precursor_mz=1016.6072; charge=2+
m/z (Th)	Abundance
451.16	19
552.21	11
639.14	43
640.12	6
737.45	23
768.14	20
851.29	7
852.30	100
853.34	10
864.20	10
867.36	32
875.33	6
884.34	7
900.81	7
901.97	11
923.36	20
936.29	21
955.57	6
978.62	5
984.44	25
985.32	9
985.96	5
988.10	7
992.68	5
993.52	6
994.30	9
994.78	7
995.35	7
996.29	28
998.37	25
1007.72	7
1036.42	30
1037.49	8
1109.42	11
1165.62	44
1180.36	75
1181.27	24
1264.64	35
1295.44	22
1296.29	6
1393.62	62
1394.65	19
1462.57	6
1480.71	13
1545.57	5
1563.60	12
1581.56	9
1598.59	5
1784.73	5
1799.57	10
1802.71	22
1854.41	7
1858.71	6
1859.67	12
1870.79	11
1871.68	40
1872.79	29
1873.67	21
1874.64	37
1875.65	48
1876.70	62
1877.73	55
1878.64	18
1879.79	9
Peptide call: [TMTpro]-K[TMTpro]DAIEVESTK[TMTpro], probability 99%
Mods: a TMTpro tag on the N-terminus, a TMTpro tag on K1 and a TMTpro tag on K10
Precursor error: -1.7 ppm
Intensity explained: 54%
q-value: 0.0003
Matched peaks: 451.16: y1; 552.21: y2; 639.14: y3; 640.12: y3+i; 737.45: b1; 768.14: y4; 852.30: b2; 853.34: b2+i; 867.36: y5; 923.36: b3; 996.29: y6; 1036.42: b4; 1037.49: b4+i; 1109.42: y7; 1165.62: b5; 1180.36: y8; 1181.27: y8+i; 1264.64: b6; 1295.44: y9; 1296.29: y9+i; 1393.62: b7; 1394.65: b7+i; 1462.57: b8-H2O; 1480.71: b8; 1563.60: b9-H2O; 1581.56: b9

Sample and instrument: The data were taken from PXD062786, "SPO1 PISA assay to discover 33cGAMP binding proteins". Sample origin: Bacillus phage SPO1. Experimental condition: material: phage-infected cell lysate; extract: soluble protein after heat treatment (PISA); multiplexed conditions: buffer control, 3′3′-cGAMP 200 µM, 3′3′-cGG 200 µM; heat gradient 48–58 °C. The protease here was trypsin. Mass spectrometer: Orbitrap Eclipse. Fragmentation method: CID. Low-resolution MS/MS; allow 0.5 m/z on fragment masses.